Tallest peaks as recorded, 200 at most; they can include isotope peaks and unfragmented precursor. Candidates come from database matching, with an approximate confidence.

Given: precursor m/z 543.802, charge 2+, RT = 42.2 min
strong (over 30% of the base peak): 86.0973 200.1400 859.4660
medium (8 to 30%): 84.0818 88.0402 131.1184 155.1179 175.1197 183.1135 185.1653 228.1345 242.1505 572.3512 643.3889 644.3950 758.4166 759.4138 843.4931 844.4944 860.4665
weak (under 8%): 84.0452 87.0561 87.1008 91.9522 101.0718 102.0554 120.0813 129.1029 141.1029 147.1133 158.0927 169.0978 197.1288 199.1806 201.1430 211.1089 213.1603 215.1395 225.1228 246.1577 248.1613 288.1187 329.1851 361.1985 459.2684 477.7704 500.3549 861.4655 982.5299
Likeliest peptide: NLTDALNVAR
Estimated probability: 99%
Explained intensity: 74%
Cleavages seen: 7 of 9
Source protein: T-complex protein 1 subunit gamma (cct3, Q54TH8)
Position in protein: 389-398
Peak annotations: imm(L/I) at 86.0973, a2 at 200.1400, y8 at 859.4660, y7 at 758.4166, y8 13C at 860.4665, y6 at 643.3889, imm(D) at 88.0402, y1 at 175.1197, b2 at 228.1345, y5 at 572.3512, y7 13C at 759.4138, y6 13C at 644.3950, imm(L/I) 13C at 87.1008, internal TDA at 288.1187, y8 13C2 at 861.4655, y4 at 459.2684, b2-NH3 at 211.1089, a2 13C at 201.1430, b3 at 329.1851, y1-NH3 at 158.0927, y9-H2O^2 at 477.7704, internal LT at 215.1395, internal LT-H2O at 197.1288, y2 at 246.1577, a1 at 87.0561

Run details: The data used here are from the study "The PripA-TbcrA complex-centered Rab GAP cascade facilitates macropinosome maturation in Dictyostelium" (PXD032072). The sample was sourced from Dictyostelium discoideum. Peptides were produced with trypsin as the protease. Recorded with HCD fragmentation (instrument: Q Exactive).